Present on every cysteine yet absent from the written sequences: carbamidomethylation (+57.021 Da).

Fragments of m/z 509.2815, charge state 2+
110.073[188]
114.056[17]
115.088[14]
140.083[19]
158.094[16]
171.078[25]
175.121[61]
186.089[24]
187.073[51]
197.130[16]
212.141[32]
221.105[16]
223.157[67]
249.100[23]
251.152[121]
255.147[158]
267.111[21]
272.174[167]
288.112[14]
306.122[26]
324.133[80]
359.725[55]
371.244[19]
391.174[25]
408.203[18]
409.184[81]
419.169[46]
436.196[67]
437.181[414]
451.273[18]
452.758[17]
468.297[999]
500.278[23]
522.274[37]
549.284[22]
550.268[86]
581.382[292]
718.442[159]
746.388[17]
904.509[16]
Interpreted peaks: y1 175.121, y2 272.174, y3 371.244, y4 468.297, y5 581.382, y6 718.442, y6++ 359.725, y1-NH3 158.094, y2-NH3 255.147, y4-NH3 451.273, precursor-H2O++ 500.278, internal-GQ 186.089, internal-PV 197.130, internal-HL-CO 223.157, internal-HL 251.152, imm(H) 110.073
Call: (+43.01)-AGQHLPVPR - 90%
Modified residues: carbamylation on the N-terminus; Formula: C44H72N16O12; Monoisotopic mass: 1016.5516 Da; Error: -3.1 ppm; Matched intensity: 67%; Cleavages seen: 6 of 8; Protein: tRNA wybutosine-synthesizing protein 5 (TYW5, A2RUC4); Taxon: Homo sapiens; Neutral mass: 1016.548 Da; Residues whose order the peaks leave open: A1-Q3

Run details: Sample source (organism): Homo sapiens. Cleavage enzyme: trypsin. Fragmentation = HCD.